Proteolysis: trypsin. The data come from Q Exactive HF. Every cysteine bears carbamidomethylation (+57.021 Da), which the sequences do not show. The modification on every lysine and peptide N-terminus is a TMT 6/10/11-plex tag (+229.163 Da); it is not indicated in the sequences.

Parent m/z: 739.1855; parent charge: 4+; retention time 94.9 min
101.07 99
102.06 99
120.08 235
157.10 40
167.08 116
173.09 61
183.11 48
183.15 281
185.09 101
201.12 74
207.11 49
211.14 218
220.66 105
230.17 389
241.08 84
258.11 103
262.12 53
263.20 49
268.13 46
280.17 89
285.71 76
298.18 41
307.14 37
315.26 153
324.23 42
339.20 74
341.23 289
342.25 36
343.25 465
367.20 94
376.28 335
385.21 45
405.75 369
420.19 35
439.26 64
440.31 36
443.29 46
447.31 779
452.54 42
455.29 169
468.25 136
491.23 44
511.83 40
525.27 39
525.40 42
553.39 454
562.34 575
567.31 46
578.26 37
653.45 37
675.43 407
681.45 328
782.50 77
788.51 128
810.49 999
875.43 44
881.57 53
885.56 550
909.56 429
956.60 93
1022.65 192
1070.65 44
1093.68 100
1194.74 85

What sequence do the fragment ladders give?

The precursor ion (m/z 739.1855, charge 4+) has a neutral mass of 2952.713 Da.

y-ion ladder, read starting at the C-terminus, from H2O plus a proton (19.018):
y1 376.28: +357.26 = K(+229.16)
y2 447.31: +71.03 = A
y3 562.34: +115.03 = D
y4 675.43: +113.09 = L/I
y5 788.51: +113.08 = L/I
y6 885.56: +97.05 = P
y7 956.60: +71.04 = A
y8 1070.65: +114.05 = N
Going from the last y ion to the whole peptide (MH+): 1883.07 = unidentified residues

The b series goes from the N-terminus, and its starting value is a proton (1.007):
b1 343.25: +342.24 = L/I with the terminal +229.16
b2 440.31: +97.06 = P
b3 553.39: +113.08 = L/I
b4 681.45: +128.06 = Q
b5 810.49: +129.04 = E
b6 909.56: +99.07 = V
b7 1022.65: +113.09 = L/I
b8 1093.68: +71.03 = A
b9 1194.74: +101.06 = T

Across the two ladders, b 1194.74 to the complement of y 1070.65: 689.34 = unidentified residues

That gives LPLQEVLAT[gap 689.34]NAPLLDAK; these steps do not settle the rest. I and L are not distinguished.

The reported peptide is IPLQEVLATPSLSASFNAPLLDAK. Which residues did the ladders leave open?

689.34 Da is PSLSASF, whose residues add up to 689.338.
Whole peptide: calculated 2952.694 Da, measured 2952.713.

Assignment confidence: confident, 99%
Labelled peaks: {"810.49": "b5", "447.31": "y2", "562.34": "y3", "885.56": "y6", "343.25": "b1", "553.39": "b3", "909.56": "b6", "675.43": "y4", "230.17": "cleaved tag", "376.28": "y1", "681.45": "b4", "183.15": "int(PL-CO)", "120.08": "F immonium", "211.14": "int(PL)", "1022.65": "b7", "315.26": "a1", "468.25": "int(PLQE)", "788.51": "y5", "167.08": "int(PS-H2O)", "258.11": "int(QE)", "185.09": "int(PS)", "1093.68": "b8", "102.06": "E immonium", "101.07": "Q immonium", "956.60": "y7", "280.17": "int(PSL-H2O)", "1194.74": "b9", "782.50": "a5", "339.20": "int(PLQ)", "201.12": "int(SL)", "439.26": "int(PLLD)", "173.09": "int(AT)", "881.57": "a6", "262.12": "int(FN)", "183.11": "int(SL-H2O)", "567.31": "int(PLQEV)", "443.29": "y6^2", "385.21": "int(PSLS)", "1070.65": "y8", "525.40": "a3", "324.23": "int(PLL)", "298.18": "int(PSL)", "157.10": "int(PS-CO)", "653.45": "a4", "440.31": "b2", "420.19": "int(ASFN)"}